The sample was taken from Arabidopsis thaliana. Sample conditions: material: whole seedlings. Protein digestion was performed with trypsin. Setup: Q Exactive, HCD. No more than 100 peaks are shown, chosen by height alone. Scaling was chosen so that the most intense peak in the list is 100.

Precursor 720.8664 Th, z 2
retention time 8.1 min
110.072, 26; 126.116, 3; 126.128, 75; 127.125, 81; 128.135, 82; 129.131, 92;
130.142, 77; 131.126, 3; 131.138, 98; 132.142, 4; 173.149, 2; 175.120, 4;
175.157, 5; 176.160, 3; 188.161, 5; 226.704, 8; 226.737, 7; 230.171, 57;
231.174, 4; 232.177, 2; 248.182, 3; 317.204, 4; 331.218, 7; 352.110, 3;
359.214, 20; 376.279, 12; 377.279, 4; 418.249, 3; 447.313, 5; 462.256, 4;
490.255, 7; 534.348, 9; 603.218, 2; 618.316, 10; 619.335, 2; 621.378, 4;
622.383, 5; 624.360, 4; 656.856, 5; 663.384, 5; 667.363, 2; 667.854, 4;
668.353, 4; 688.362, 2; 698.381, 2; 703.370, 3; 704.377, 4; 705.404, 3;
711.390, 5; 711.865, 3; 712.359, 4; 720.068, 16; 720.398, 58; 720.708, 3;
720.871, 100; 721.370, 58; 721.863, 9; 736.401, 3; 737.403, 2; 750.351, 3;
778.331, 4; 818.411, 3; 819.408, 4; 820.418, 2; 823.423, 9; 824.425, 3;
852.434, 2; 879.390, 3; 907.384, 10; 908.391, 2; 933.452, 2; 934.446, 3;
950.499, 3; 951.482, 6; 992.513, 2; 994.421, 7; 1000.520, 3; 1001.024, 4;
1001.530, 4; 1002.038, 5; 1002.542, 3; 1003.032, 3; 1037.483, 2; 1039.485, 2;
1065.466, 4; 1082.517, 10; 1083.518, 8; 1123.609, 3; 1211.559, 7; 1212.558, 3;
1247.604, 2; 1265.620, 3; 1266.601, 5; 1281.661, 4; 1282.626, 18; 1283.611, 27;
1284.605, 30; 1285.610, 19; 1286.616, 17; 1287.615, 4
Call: (tmt)-EMQC(cam)ESAK(tmt) (90%)
Modifications: a TMT 6/10/11-plex tag on the N-terminus, carbamidomethylation on C4 and a TMT 6/10/11-plex tag on K8
Molecular formula: C53[13C]8H103N13[15N]2O20S2
Calculated mass: 1439.7154 Da
Error: +2.0 ppm
Intensity explained: 70%
Neutral mass: 1439.718 Da
Order taken from the database: none
Interpreted peaks:
126.116  tag reporter
126.128  tag reporter
127.125  tag reporter
128.135  tag reporter
129.131  tag reporter
130.142  tag reporter
131.138  tag reporter
132.142  tag reporter M+1
230.171  intact tag
231.174  intact tag M+1
331.218  a1
359.214  b1
376.279  y1
377.279  y1 M+1
447.313  y2
462.256  a2
490.255  b2
534.348  y3
618.316  b3
663.384  y4
711.865  parent-18^2
712.359  parent-17^2
720.871  parent^2
721.370  parent^2 M+1
721.863  parent^2 M+2
750.351  a4
778.331  b4
823.423  y5
824.425  y5 M+1
879.390  a5
907.384  b5
908.391  b5 M+1
933.452  y6-18
934.446  y6-17
951.482  y6
994.421  b6
1065.466  b7
1082.517  y7
1083.518  y7 M+1
Likely also present: (tmt)-STAVDDSASK(tmt) (2+, m/z 719.90): b2 418.249, y4 621.378, y5 736.401, b6 818.411, y7 950.499